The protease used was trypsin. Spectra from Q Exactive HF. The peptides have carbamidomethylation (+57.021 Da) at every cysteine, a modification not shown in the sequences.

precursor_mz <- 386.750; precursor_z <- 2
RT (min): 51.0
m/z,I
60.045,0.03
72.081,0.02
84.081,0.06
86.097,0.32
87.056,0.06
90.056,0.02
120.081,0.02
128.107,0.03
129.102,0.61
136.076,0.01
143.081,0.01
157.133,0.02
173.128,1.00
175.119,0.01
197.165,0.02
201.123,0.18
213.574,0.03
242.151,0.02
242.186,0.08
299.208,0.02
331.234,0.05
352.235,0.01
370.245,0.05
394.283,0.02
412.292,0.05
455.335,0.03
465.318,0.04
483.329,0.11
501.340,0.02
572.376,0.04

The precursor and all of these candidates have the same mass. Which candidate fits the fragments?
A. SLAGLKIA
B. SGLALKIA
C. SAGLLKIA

A.

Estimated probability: 99%
Fragment ions: 90.056 -> y1, 331.234 -> y3, 501.340 -> y5, 572.376 -> y6, 201.123 -> b2, 60.045 -> a1, 173.128 -> a2, 242.151 -> int(LAG), 242.186 -> int(LK), 299.208 -> int(GLK), 370.245 -> int(AGLK), 412.292 -> int(GLKI), 84.081 -> immonium K-NH3, 86.097 -> immonium L/I